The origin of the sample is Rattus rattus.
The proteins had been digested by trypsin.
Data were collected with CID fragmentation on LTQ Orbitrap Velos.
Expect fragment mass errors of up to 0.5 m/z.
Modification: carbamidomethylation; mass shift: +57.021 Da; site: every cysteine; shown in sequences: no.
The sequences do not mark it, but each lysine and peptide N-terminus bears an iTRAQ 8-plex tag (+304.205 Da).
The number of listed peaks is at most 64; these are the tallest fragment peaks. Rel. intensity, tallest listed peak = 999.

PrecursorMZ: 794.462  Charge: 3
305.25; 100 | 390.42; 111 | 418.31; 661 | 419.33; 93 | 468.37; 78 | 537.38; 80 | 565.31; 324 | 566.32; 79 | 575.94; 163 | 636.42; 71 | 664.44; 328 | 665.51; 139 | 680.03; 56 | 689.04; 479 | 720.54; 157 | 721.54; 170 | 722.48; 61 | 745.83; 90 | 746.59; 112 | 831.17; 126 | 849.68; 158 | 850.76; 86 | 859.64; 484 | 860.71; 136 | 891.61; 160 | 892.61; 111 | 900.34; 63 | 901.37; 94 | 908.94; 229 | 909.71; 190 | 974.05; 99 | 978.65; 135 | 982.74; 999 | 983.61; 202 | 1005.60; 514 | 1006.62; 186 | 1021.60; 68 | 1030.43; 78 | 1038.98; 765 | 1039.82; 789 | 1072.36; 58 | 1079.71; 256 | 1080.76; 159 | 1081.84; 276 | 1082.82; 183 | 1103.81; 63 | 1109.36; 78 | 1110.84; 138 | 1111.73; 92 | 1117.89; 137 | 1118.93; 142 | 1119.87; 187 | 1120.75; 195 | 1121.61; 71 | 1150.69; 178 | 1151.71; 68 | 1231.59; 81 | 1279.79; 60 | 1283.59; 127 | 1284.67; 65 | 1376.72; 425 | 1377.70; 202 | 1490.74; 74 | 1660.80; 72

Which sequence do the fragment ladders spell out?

A neutral mass of 2380.364 Da follows from the precursor at m/z 794.462 with charge 3+.

y ladder from the C-terminus, baseline water + proton = 19.018:
y? 720.54: +701.52 = residues not identified by this step
y? 849.68: +129.14 = E
y? 978.65: +128.97 = E
y? 1079.71: +101.06 = T
y? 1150.69: +70.98 = A
y? 1279.79: +129.10 = E
y? 1376.72: +96.93 = P
y? 1490.74: +114.02 = N
y? 1660.80: +170.06 = a gap that could be A + V, or G + L/I
Going from the last y ion to the whole peptide (MH+): 720.57 = residues not identified by this step

Series: b; read from: N-terminus; start: a proton (1.007):
b1 418.31: +417.30 = L/I with the terminal +304.21
b2 565.31: +147.00 = F
b3 664.44: +99.13 = V
b4 721.54: +57.10 = G
b6 891.61: +170.07 = a gap that could be A + V, or G + L/I
b7 1005.60: +113.99 = N
b9 1231.59: +225.99 = a gap that could be E + P, or L/I + L/I

The steps fix LFVG{170.07}NPEATEE{701.52}, where a mass stands for residues that they leave open. Leu and Ile weigh the same, so both are written L.

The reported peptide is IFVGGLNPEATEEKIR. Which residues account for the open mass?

170.07 Da is GL, whose residues add up to 170.106.
701.52 Da is K(+304.21)IR, whose residues add up to 701.485.
The whole peptide comes to 2380.358 Da, against 2380.364 measured.

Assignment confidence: confident
Peak identities: {"418.31": "b1", "419.33": "b1 iso1", "537.38": "a2", "565.31": "b2", "566.32": "b2 iso1", "575.94": "y7^2", "636.42": "a3", "664.44": "b3", "665.51": "b3 iso1", "680.03": "y9-H2O^2", "689.04": "y9^2", "720.54": "y3", "721.54": "b4", "722.48": "b4 iso1", "745.83": "y10^2", "831.17": "y12^2", "849.68": "y4", "850.76": "y4 iso1", "859.64": "y13^2", "891.61": "b6", "892.61": "b6 iso1", "908.94": "y14^2", "978.65": "y5", "982.74": "y15^2", "1005.60": "b7", "1006.62": "b7 iso1", "1079.71": "y6", "1080.76": "y6 iso1", "1150.69": "y7", "1151.71": "y7 iso1", "1231.59": "b9", "1279.79": "y8", "1376.72": "y9", "1377.70": "y9 iso1", "1490.74": "y10", "1660.80": "y12"}